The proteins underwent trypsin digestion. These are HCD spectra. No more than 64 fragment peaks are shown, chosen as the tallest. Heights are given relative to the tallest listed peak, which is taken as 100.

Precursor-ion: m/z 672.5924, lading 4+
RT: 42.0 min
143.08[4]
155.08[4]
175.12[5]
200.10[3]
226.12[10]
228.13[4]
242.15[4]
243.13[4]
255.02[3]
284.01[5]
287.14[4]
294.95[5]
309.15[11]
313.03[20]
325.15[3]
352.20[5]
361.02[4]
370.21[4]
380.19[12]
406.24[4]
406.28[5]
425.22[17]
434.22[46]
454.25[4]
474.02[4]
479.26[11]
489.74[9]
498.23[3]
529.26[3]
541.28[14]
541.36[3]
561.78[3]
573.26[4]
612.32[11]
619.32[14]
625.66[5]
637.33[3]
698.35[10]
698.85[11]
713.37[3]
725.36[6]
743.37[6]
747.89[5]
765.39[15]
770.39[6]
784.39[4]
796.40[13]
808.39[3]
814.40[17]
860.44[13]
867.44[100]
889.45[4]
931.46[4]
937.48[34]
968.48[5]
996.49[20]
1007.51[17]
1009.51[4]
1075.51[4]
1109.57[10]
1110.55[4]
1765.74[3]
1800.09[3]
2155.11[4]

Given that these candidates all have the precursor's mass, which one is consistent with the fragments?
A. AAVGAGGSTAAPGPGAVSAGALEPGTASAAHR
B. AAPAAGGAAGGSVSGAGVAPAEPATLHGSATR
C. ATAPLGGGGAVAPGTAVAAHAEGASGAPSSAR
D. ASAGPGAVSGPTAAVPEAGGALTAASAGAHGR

A, AAVGAGGSTAAPGPGAVSAGALEPGTASAAHR. b and y ions with a match: 21 for A, 3 for B, 2 for C and 4 for D.

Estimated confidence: 0.99
Marked peaks:
b_2	143.08
internal-PG	155.08
y_1	175.12
internal-AGA	200.10
internal-APG	226.12
internal-AVG	228.13
b_3	242.15
internal-LE	243.13
internal-SAGA	287.14
internal-PGPG	309.15
b_5-18	352.20
b_5	370.21
internal-PGPGA	380.19
y_9-18^2+	425.22
y_9^2+	434.22
y_4	454.25
internal-PGPGAV	479.26
y_10-18^2+	489.74
y_5	541.28
y_6	612.32
y_13^2+	619.32
y_15^2+	698.35
y_15^2+ M+1	698.85
y_7	713.37
b_10-18	725.36
b_10	743.37
y_16^2+	747.89
y_8	770.39
b_11-18	796.40
b_11	814.40
y_19^2+	860.44
y_9	867.44
y_21^2+	937.48
b_13	968.48
y_10	996.49
y_11	1109.57